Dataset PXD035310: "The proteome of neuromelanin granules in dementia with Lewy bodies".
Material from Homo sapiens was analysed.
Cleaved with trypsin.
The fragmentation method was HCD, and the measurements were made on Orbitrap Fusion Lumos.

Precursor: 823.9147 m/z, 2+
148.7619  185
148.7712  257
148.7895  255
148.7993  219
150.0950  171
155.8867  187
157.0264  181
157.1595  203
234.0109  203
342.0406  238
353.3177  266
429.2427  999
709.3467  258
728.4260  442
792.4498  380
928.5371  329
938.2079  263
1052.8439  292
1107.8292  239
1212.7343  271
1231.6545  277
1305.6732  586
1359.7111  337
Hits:
#1 ASEGASSESLLSVPGQK: good, 90%
Modifications: none; Explained intensity: 34%; Backbone bonds with an ion: 5 of 16; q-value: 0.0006; Protein match: DmX-like protein 2 (DMXL2, Q8TDJ6); Organism: Homo sapiens; Measured neutral mass: 1645.815 Da
Peaks accounted for: 429.2427 = y4, 728.4260 = y7, 1359.7111 = y14, 928.5371 = y9, 1231.6545 = y12